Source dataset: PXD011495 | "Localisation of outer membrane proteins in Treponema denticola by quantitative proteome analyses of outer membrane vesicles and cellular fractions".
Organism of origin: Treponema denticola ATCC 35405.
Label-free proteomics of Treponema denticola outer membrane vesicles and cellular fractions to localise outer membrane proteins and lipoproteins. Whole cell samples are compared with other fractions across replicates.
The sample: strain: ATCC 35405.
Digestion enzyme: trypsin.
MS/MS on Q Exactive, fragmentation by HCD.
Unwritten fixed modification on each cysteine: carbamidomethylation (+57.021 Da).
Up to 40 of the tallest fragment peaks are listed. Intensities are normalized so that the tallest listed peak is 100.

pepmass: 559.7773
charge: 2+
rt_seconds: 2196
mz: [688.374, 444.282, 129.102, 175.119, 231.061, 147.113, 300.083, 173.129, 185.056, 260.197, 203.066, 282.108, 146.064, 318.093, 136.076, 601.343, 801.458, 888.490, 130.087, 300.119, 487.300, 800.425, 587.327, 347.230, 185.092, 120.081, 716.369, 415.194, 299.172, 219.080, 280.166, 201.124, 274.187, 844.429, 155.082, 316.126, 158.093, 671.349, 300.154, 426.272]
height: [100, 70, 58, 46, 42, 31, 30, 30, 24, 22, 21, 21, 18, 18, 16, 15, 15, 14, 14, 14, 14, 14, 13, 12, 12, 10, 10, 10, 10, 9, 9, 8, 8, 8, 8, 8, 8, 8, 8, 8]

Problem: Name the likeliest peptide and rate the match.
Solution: DDSISNNVVR [almost certain]

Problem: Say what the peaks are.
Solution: 175.12 (y1), 274.19 (y2), 487.30 (y4), 601.34 (y5), 688.37 (y6), 801.46 (y7), 888.49 (y8), 231.06 (b2), 318.09 (b3), 158.09 (y1-NH3), 671.35 (y6-NH3), 300.08 (b3-H2O), 203.07 (a2), 173.13 (internal-SI-CO), 201.12 (internal-SI), 316.13 (internal-SNN), 415.19 (internal-SNNV)

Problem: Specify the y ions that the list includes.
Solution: y1, y2, y4, y5, y6, y7 and y8.